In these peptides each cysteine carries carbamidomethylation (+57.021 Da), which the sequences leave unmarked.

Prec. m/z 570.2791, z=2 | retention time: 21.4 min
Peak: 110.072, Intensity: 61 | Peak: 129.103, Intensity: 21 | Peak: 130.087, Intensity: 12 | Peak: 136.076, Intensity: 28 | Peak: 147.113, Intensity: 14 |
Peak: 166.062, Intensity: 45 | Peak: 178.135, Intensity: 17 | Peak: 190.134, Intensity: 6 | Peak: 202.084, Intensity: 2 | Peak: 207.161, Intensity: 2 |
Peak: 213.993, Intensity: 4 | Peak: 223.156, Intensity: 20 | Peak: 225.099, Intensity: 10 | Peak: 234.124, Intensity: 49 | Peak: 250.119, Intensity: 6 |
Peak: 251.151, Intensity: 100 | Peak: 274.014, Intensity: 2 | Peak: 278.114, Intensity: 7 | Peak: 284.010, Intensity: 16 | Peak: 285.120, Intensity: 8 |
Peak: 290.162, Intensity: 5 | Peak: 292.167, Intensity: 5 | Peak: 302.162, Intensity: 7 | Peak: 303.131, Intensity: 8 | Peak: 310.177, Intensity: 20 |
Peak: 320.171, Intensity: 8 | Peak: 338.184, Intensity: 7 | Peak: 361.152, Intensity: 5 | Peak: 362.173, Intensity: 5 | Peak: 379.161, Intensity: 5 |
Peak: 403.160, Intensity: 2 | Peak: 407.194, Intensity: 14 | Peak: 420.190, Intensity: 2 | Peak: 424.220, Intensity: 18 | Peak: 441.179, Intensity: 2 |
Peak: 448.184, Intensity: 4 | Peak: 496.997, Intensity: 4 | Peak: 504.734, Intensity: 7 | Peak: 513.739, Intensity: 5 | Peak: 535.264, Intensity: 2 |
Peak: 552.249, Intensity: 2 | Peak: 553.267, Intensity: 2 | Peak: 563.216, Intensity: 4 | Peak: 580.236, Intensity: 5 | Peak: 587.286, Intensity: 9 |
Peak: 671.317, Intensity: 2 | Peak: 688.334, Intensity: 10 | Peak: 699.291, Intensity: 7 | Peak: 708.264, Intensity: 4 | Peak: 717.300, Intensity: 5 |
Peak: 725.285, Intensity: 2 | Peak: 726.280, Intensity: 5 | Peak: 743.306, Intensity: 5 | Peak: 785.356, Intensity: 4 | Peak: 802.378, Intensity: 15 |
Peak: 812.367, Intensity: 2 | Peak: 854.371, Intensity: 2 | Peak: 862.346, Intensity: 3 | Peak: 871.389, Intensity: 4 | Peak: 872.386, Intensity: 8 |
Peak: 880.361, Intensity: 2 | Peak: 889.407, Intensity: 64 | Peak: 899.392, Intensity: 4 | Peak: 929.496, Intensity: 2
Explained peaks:
ion	m/z
H immonium	110.072
y1-H2O	129.103
y1-NH3	130.087
Y immonium	136.076
y1	147.113
int SN	202.084
a2	223.156
int HS	225.099
int YN-CO	250.119
b2	251.151
int YN	278.114
int SNT-H2O	285.120
y2-H2O	292.167
int SNT	303.131
y2	310.177
b3-H2O	320.171
b3	338.184
int NTY-H2O	361.152
int NTY	379.161
y3-NH3	407.194
y3	424.220
int YNY	441.179
y8-H2O^2+	504.734
y8^2+	513.739
b5-H2O	535.264
b5	553.267
y4	587.286
y5	688.334
y6-NH3	785.356
y6	802.378
b7-H2O	812.367
y7-H2O	871.389
y7-NH3	872.386
y7	889.407
Call: IHSNTYNYK (secure, 99%)
Elemental formula: C51H74N14O16 | Monoisotopic mass: 1138.5407 Da | Bonds covered: 8 of 8 | Residues whose order the peaks leave open: none

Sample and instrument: The sample originates from Homo sapiens. Fragmentation mode: HCD.